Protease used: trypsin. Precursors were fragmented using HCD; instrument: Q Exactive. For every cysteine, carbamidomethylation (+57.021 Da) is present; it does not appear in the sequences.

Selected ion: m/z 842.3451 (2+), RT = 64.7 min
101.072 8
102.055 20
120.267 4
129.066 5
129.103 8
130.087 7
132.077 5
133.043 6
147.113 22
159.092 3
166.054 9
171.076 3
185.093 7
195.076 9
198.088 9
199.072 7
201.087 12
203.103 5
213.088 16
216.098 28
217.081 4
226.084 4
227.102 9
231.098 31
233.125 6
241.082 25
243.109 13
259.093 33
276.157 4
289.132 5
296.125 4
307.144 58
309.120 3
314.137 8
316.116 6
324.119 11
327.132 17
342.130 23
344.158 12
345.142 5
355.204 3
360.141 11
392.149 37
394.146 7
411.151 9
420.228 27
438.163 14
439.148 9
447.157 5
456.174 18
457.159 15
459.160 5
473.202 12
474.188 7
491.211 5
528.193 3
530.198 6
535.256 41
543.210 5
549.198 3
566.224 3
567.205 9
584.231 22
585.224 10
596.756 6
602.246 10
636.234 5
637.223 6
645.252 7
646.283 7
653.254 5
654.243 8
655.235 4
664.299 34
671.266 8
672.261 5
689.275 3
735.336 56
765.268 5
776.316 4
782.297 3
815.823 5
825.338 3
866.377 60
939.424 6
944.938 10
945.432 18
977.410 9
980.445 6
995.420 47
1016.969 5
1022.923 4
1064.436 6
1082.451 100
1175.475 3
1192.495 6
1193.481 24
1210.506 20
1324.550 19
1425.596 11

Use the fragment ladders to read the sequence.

Charge 2+ and m/z 842.3451 put the neutral mass of the precursor at 1682.676 Da.

y ladder from the C-terminus, baseline water + proton = 19.018:
y1 147.113: +128.095 = K
y2 307.144: +160.031 = C(+57.02)
y3 420.228: +113.084 = L/I
y4 535.256: +115.028 = D
y5 664.299: +129.043 = E
y6 735.336: +71.037 = A
y7 866.377: +131.041 = M
y8 995.420: +129.043 = E
y9 1082.451: +87.031 = S
y10 1210.506: +128.055 = Q
y11 1324.550: +114.044 = N
y12 1425.596: +101.046 = T
End of the y ladder to MH+: 258.09 = tentatively E + E

b series, reading in from the N-terminus, initial value a proton (1.007):
b2 259.093: +258.086 = tentatively E + E
b3 360.141: +101.048 = T
b4 474.188: +114.047 = N
b5 602.246: +128.058 = Q
b6 689.275: +87.029 = S

These singly charged ions give only part of the sequence: <gap 258.086>TNQSEMAEDLCK. I and L are not distinguished.

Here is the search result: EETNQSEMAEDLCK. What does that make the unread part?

EE weighs 258.085, for the gap of 258.086.
The peptide's calculated mass is 1682.676 Da.

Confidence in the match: 0.99
Peak annotations: 1082.451 = y9 | 866.377 = y7 | 307.144 = y2 | 735.336 = y6 | 995.420 = y8 | 535.256 = y4 | 664.299 = y5 | 259.093 = b2 | 231.098 = a2 | 216.098 = int(TN) | 420.228 = y3 | 241.082 = b2-H2O | 1193.481 = y10-NH3 | 342.130 = b3-H2O | 584.231 = b5-H2O | 147.113 = y1 | 1210.506 = y10 | 102.055 = a1 | 1324.550 = y11 | 456.174 = b4-H2O | 327.132 = int(ETN-H2O) | 457.159 = b4-NH3 | 243.109 = int(NQ) | 201.087 = int(AE) | 473.202 = int(ETNQ) | 344.158 = int(TNQ) | 360.141 = b3 | 1425.596 = y12 | 602.246 = b5 | 977.410 = y8-H2O | 198.088 = int(TN-H2O) | 129.103 = y1-H2O | 101.072 = imm(Q) | 671.266 = b6-H2O | 646.283 = y5-H2O | 199.072 = int(SE-H2O) | 130.087 = y1-NH3 | 474.188 = b4 | 133.043 = imm(C(cam)) | 1192.495 = y10-H2O | 1064.436 = y9-H2O | 316.116 = int(AED) | 596.756 = y10-H2O²⁺ | 289.132 = y2-H2O | 345.142 = int(ETN) | 447.157 = int(MAED) | 217.081 = int(SE) | 689.275 = b6